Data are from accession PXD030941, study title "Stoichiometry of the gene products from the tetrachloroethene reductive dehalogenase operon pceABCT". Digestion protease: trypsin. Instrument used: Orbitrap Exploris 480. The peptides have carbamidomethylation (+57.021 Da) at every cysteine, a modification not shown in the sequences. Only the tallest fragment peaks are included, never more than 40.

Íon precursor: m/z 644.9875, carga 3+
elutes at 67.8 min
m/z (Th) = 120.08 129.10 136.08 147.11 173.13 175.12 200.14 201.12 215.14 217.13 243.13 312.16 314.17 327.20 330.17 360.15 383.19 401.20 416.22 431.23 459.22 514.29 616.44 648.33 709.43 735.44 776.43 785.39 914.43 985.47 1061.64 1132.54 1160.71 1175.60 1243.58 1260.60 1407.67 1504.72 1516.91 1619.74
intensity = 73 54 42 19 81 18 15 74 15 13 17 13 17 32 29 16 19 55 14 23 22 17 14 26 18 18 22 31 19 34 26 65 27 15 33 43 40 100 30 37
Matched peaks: [(175.12, "y1"), (648.33, "y6"), (785.39, "y7"), (914.43, "y8"), (985.47, "y9"), (1132.54, "y10"), (1260.60, "y11"), (1407.67, "y12"), (1504.72, "y13"), (1619.74, "y14"), (201.12, "b2"), (1243.58, "y11-NH3"), (173.13, "a2"), (312.16, "int ESI-H2O"), (330.17, "int ESI"), (360.15, "int DPF"), (120.08, "Imm-F")]
Candidate peptides:
- SLIDPFQFAEHGSESIR | 0.99
Modifications: none; Molecular formula: C86H129N23O28; Explained intensity: 57%; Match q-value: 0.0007; Measured neutral mass: 1931.941 Da; Order not fixed by the main ion series: S1-L2, G12-I16